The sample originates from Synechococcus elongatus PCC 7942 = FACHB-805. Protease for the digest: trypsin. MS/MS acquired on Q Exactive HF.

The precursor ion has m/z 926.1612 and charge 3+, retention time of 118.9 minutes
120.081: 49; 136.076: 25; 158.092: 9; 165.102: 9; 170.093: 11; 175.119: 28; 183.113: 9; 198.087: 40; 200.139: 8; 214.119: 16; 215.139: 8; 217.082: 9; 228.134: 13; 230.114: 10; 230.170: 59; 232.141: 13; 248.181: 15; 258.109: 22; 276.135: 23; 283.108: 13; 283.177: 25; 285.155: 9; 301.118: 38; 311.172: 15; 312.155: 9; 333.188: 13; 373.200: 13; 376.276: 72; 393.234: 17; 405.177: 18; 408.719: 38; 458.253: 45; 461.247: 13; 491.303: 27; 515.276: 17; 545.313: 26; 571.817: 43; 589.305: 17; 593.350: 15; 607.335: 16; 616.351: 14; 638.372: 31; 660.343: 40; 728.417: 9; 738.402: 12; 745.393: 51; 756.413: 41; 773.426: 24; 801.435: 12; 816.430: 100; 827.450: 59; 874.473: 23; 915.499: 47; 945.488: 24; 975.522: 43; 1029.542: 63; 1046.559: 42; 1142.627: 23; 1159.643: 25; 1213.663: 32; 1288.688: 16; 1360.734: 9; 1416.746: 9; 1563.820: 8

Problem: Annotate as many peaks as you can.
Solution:
120.081	immonium F
158.092	y1-NH3+
175.119	y1+
200.139	internal NL-CO
214.119	internal VN
215.139	internal TI
228.134	internal NL
230.114	internal QT
230.170	cleaved tag
232.141	y2+
258.109	internal QE
276.135	internal FQ
285.155	internal AVN
333.188	y3+
405.177	internal FQE
461.247	y4+
515.276	y10-NH3++
545.313	b3+
571.817	y11-NH3++
589.305	y5+
616.351	b4+
660.343	y6+
745.393	b5+
773.426	y7+
816.430	b6+
874.473	y8+
915.499	b7+
975.522	y9+
1029.542	b8+
1046.559	y10+
1142.627	b9+
1159.643	y11+
1213.663	b10+
1288.688	y12+
1360.734	b11+
1416.746	y13+
1563.820	y14+

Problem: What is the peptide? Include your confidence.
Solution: (+229.16)-SLDAEAVNLAFQELATTIAQQTGR (99%)

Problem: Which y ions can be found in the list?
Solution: y1, y2, y3, y4, y5, y6, y7, y8, y9, y10, y11, y12, y13 and y14.

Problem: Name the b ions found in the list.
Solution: b3, b4, b5, b6, b7, b8, b9, b10 and b11.